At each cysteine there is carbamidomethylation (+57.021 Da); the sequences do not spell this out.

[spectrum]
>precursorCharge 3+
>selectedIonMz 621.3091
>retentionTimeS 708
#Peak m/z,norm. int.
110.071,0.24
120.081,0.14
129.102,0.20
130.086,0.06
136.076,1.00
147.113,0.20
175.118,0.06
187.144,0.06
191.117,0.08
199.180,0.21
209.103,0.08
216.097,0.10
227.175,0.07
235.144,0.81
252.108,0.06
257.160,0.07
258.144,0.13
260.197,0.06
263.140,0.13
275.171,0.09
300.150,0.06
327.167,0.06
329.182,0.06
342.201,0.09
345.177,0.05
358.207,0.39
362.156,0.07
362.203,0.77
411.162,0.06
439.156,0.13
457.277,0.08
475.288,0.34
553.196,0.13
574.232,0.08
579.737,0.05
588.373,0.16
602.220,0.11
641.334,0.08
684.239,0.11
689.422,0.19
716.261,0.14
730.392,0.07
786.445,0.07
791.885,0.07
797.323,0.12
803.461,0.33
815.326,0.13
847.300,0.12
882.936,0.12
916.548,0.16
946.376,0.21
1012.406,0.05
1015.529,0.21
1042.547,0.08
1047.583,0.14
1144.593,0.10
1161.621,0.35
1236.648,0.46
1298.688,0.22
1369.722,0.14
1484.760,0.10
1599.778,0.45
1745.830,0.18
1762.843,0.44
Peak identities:
| m/z | ion |
|---|---|
| 136.076 | imm Y |
| 235.144 | a2 |
| 362.203 | y3 |
| 1599.778 | y14 |
| 1762.843 | y15 |
| 1161.621 | y10 |
| 475.288 | y4 |
| 803.461 | y7 |
| 110.071 | imm H |
| 1298.688 | y11 |
| 946.376 | b8 |
| 199.180 | internal LI-CO |
| 147.113 | y1 |
| 129.102 | y1-H2O |
| 689.422 | y6 |
| 1745.830 | y15-NH3 |
| 588.373 | y5 |
| 916.548 | y8 |
| 1047.583 | y9 |
| 1369.722 | y12 |
| 258.144 | y2-NH3 |
| 263.140 | b2 |
| 439.156 | internal DDAH |
| 815.326 | b7 |
| 797.323 | b7-H2O |
| 216.097 | internal NT |
| 1144.593 | y10-NH3 |
| 1484.760 | y13 |
| 275.171 | y2 |
| 457.277 | y4-H2O |
| 641.334 | y11-NH3 2+ |
| 209.103 | internal AH |
| 791.885 | y14-NH3 2+ |
| 227.175 | internal LI |
| 786.445 | y7-NH3 |
| 257.160 | y2-H2O |
| 252.108 | internal HN |
| 329.182 | internal LNT |
| 130.086 | y1-NH3 |
| 345.177 | y3-NH3 |
Candidate peptides:
#1 VYDDAHNMLNTLISQK 0.99
PTMs: none | Theoretical neutral mass: 1860.9040 Da | Mass error: +0.8 ppm | Share of listed intensity explained: 75% | Bond coverage: 15 of 15 | Observed mass: 1860.905 Da

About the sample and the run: Protease for the digest: trypsin. What were the spectra measured on? Orbitrap Fusion Lumos.